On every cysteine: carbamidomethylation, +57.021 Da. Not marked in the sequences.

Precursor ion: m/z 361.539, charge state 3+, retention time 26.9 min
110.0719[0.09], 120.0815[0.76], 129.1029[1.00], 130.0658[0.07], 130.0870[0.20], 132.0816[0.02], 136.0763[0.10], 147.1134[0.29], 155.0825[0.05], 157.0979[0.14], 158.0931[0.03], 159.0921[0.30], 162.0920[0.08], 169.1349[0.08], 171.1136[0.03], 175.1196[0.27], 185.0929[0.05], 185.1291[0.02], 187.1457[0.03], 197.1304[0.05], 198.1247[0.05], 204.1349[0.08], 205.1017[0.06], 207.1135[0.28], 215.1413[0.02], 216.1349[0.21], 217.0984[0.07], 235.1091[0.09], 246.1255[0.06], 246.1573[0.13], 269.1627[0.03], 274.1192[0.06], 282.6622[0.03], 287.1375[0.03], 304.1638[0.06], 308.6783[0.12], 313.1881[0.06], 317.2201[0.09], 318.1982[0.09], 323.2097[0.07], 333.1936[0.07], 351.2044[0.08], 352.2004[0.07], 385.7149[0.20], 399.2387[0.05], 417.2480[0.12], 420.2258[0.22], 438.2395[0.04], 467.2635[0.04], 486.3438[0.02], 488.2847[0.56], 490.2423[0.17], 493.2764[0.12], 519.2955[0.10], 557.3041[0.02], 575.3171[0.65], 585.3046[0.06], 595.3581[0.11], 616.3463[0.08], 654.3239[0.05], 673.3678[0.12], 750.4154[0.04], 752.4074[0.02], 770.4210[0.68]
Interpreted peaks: 147.1134 (y1 +K), 333.1936 (y2 +W), 420.2258 (y3 +S), 519.2955 (y4 +V), 616.3463 (y5 +P), 308.6783 (y5++), 673.3678 (y6 +G), 770.4210 (y7 +P), 385.7149 (y7++), 493.2764 (y9++ +SK), 185.0929 (b2 +PS), 313.1881 (b3 +K), 157.0979 (b3++), 467.2635 (b5 +PG), 282.6622 (b6++ +P), 750.4154 (b8 +VS), 129.1029 (y1-H2O), 130.0870 (y1-NH3), 752.4074 (y7-H2O), 351.2044 (internal PGPV), 438.2395 (internal PGPVS), 159.0921 (W immonium)
Candidate: PSKPGPVSWK [almost certain]
Modified residues: none
Elemental formula: C51H79N13O13
Matched intensity: 44%
Precursor neutral mass: 1081.595 Da
Residues whose order the peaks leave open: none

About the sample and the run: Sample species: Homo sapiens. The proteins underwent trypsin digestion. Fragmentation: HCD.